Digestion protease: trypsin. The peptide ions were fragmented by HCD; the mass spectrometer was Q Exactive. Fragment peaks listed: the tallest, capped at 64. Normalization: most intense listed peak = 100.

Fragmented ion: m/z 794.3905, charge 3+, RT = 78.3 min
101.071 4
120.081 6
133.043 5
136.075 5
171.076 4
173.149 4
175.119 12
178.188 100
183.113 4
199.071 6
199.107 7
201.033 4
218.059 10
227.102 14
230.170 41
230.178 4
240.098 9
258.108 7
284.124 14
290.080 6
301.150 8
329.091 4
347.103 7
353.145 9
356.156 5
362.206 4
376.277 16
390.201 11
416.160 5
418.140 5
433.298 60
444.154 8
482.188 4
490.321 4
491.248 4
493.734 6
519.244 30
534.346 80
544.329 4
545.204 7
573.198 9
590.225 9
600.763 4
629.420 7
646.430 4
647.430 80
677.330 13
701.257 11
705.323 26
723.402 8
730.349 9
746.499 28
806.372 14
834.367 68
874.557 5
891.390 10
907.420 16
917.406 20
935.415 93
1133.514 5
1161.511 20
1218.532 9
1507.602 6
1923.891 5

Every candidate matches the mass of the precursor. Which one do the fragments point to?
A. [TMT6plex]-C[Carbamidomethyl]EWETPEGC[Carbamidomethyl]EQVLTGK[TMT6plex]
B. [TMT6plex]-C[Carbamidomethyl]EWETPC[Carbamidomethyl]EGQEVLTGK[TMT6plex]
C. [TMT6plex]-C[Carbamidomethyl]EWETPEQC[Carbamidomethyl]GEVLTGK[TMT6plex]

Option A.

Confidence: 0.99
Assignments:
  101.071 immonium Q
  133.043 immonium C(cam)
  199.107 TP internal
  218.059 GC[Carbamidomethyl] internal
  227.102 PE internal
  230.170 cleaved tag
  240.098 EQ-H2O internal
  258.108 EQ internal
  284.124 PEG internal
  290.080 C[Carbamidomethyl]E internal
  329.091 EGC[Carbamidomethyl]-H2O internal
  347.103 EGC[Carbamidomethyl] internal
  362.206 a1
  376.277 y1
  390.201 b1
  418.140 C[Carbamidomethyl]EQ internal
  433.298 y2
  444.154 PEGC[Carbamidomethyl] internal
  491.248 a2
  519.244 b2
  534.346 y3
  573.198 PEGC[Carbamidomethyl]E internal
  629.420 y4-H2O
  647.430 y4
  677.330 a3
  701.257 PEGC[Carbamidomethyl]EQ internal
  705.323 b3
  746.499 y5
  806.372 a4
  834.367 b4
  874.557 y6
  907.420 a5
  917.406 b5-H2O
  935.415 b5
  1133.514 a7
  1161.511 b7
  1218.532 b8
  1507.602 b10